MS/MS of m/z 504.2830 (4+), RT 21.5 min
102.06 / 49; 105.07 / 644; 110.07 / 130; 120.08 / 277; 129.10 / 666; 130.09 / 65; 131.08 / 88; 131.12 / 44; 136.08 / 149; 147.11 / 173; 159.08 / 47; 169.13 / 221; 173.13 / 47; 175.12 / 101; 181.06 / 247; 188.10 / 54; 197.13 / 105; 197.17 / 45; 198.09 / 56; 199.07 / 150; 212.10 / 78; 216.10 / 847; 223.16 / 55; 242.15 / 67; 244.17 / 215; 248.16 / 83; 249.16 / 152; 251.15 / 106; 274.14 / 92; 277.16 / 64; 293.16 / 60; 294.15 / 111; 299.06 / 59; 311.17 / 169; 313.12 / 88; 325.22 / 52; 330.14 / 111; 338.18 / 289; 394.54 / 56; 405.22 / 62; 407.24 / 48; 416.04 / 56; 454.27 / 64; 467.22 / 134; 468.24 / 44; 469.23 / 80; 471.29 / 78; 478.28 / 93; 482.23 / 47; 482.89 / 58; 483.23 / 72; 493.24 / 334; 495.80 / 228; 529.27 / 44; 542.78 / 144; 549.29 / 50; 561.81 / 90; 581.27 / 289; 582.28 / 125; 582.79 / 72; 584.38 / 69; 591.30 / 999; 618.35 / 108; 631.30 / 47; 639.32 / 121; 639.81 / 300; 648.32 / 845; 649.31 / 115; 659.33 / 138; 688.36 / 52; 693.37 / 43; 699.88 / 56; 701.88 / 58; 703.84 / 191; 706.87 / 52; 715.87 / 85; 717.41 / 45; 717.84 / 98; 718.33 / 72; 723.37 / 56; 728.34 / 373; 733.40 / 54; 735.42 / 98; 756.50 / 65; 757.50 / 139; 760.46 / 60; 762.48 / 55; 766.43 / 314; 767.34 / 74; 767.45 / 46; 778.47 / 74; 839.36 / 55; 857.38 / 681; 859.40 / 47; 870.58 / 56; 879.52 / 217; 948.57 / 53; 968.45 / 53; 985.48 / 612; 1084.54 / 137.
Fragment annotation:
129.10  y1-H2O
244.17  y2
147.11  y1
136.08  imm. Y
659.33  b12²⁺
110.07  imm. H
131.08  a2
715.87  b13²⁺
471.29  y4
584.38  y5
130.09  y1-NH3
454.27  y4-NH3
706.87  b13-H2O²⁺
102.06  imm. E
159.08  b2
Assignment: SATVKKEDHTYGIINLPK (high, 90%)
PTMs: none
Chemical formula: C90H148N24O28
Intensity explained: 14%
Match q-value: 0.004
Organism: Cellulophaga lytica
Neutral mass: 2013.103 Da
Order taken from the database: S1-A2, T3-G12, N15-L16
Likely interfering peptide: SQNPVKEFNEYR, charge 3, m/z 504.25; its peaks: y1 175.12, b2 216.10, b3 330.14, y2 338.18, y3 467.22, y4 581.27, y5 728.34, y6 857.38, y7 985.48, y8 1084.54

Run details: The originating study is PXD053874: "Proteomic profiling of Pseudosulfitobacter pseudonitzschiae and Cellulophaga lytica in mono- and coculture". Species in the dataset: Cellulophaga lytica and Pseudosulfitobacter pseudonitzschiae. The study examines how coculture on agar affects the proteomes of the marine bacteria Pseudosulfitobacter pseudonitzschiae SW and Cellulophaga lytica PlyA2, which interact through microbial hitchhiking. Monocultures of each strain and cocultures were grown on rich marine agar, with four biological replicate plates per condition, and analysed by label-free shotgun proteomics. Conditions of this sample: material: cells from agar colonies; medium: RMAR agar (1.2% agar). Cleavage enzyme: trypsin. For these measurements the instrument was Orbitrap Exploris 480 and fragmentation was done by HCD.